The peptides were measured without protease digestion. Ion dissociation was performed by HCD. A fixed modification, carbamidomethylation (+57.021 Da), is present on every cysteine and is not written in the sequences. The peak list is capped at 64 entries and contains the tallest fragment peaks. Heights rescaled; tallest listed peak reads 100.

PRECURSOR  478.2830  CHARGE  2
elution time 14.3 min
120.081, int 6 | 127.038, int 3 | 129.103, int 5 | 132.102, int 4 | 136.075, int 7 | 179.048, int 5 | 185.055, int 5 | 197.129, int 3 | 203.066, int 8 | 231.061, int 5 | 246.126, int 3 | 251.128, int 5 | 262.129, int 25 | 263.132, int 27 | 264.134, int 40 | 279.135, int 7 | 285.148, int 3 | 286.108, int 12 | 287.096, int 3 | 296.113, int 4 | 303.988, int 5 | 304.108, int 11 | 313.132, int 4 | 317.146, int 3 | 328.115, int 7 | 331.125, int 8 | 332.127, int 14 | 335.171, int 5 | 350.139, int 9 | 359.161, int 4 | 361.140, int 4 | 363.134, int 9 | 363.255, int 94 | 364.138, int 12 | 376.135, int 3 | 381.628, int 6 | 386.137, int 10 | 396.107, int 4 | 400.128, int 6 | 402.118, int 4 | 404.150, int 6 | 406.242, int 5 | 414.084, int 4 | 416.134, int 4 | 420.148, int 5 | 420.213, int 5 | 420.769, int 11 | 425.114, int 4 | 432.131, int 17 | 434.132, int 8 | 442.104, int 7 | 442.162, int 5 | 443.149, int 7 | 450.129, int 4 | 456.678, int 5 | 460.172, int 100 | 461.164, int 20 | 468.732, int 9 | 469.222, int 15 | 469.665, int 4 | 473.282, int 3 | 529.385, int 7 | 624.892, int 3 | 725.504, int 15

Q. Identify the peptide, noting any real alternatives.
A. DDPVIRKL (confidence 0.98)

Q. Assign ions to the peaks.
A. y1 = 132.10; a2 = 203.07; b2 = 231.06; b3 = 328.12; y6++ = 363.26; y7++ = 420.77; y4 = 529.39; y6 = 725.50